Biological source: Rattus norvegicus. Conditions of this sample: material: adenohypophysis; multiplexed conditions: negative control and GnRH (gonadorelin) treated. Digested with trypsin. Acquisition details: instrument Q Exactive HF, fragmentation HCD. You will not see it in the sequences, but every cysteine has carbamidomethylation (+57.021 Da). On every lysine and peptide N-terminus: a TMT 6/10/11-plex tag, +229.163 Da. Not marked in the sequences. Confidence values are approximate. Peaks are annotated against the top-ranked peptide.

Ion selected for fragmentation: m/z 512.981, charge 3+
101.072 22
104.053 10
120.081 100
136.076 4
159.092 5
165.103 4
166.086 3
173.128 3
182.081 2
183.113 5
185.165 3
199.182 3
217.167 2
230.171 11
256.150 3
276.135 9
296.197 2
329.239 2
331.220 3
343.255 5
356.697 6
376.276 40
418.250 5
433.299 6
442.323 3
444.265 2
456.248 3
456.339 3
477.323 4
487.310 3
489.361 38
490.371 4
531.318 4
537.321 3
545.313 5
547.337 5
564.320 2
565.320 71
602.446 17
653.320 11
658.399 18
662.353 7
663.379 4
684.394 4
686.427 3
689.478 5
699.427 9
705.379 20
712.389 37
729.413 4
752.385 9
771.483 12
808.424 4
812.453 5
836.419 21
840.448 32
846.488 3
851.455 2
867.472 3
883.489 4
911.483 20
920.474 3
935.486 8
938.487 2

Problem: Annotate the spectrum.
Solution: y1 at 376.28; y2 at 489.36; y3 at 602.45; y8^2 at 547.34; b2 at 444.27; b5 at 705.38; b6 at 836.42; b7 at 935.49; a6 at 808.42; M immonium at 104.05; F immonium at 120.08; cleaved tag at 230.17

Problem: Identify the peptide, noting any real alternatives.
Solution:
1) DVFGGMVLLK [almost certain, 98%]